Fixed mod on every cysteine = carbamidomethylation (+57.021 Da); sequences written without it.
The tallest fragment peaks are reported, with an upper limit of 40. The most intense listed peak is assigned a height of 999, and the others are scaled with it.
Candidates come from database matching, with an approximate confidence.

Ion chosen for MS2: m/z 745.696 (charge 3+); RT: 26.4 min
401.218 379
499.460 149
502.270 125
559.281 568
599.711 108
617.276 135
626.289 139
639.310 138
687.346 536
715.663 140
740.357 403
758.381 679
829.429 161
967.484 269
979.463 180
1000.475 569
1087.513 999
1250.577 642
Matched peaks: y3 at 401.22; y4 at 502.27; y5 at 559.28; y6 at 687.35; y7 at 758.38; y8 at 829.43; y10 at 1000.48; y11 at 1087.51; y12 at 1250.58; y7-H2O at 740.36; y12-NH3²⁺ at 617.28; b11-H2O at 967.48
Top hit: QVPTGATGTATYSGNAAQGTPER - 0.90
Molecular formula: C92H147N29O36
Intensity explained: 86%
Cleavages seen: 9 of 22
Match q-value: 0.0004
Observed mass: 2234.066 Da
Order not fixed by the main ion series: Q1-T11, G14-N15, P21-R23

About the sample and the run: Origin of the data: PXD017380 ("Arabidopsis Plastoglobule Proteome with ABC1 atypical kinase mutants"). organism=Arabidopsis thaliana. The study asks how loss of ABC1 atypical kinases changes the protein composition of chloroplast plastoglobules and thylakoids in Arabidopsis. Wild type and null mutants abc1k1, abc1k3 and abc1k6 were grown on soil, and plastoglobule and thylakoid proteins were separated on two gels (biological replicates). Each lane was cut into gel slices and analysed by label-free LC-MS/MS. Digest: trypsin. The experiment used Q Exactive as its mass spectrometer.